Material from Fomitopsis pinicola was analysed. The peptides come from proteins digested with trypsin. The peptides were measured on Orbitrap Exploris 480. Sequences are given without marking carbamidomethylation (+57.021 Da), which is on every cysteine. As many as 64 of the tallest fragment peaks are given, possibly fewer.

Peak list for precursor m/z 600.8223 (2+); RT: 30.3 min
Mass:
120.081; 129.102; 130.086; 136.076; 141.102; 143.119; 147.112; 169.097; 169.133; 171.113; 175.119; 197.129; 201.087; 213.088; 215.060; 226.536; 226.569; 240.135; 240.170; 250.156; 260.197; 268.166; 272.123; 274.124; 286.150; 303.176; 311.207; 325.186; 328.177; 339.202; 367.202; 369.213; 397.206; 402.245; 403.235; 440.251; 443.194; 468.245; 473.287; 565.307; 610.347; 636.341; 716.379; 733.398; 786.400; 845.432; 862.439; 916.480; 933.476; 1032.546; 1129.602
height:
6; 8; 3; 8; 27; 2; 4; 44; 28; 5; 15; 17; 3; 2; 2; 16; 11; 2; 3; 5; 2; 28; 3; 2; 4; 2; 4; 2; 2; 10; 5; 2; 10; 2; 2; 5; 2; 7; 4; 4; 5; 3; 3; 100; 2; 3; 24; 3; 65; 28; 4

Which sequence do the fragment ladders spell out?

The precursor m/z of 600.8223 at charge 2+ translates to a neutral mass of 1199.630 Da.

y ladder, read from the C-terminal end, beginning with water plus a proton (19.018):
y1 175.119: +156.101 = R
y2 303.176: +128.057 = Q
y3 402.245: +99.069 = V
y4 473.287: +71.042 = A
y5 636.341: +163.054 = Y
y6 733.398: +97.057 = P
y7 862.439: +129.041 = E
y8 933.476: +71.037 = A
y9 1032.546: +99.070 = V
y10 1129.602: +97.056 = P
Intact peptide (MH+) less the final y ion: 71.04 = A

b ions, from the N-terminus, starting at a proton (1.007):
b2 169.097: +168.090 = a gap that fits A + P (order open)
b3 268.166: +99.069 = V
b4 339.202: +71.036 = A
b5 468.245: +129.043 = E

The sequence assigned to this spectrum is APVAEPYAVQR, and its computed mass is 1199.630 Da.

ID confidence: 0.99
Peaks accounted for: 175.119: y1, 303.176: y2, 402.245: y3, 473.287: y4, 636.341: y5, 733.398: y6, 367.202: y6++, 862.439: y7, 933.476: y8, 1032.546: y9, 1129.602: y10, 169.097: b2, 268.166: b3, 339.202: b4, 468.245: b5, 286.150: y2-NH3, 716.379: y6-NH3, 250.156: b3-H2O, 141.102: a2, 240.170: a3, 311.207: a4, 440.251: a5, 143.119: internal VA-CO, 169.133: internal PV-CO, 171.113: internal VA, 197.129: internal PV, 201.087: internal AE, 397.206: internal PVAE, 136.076: Y immonium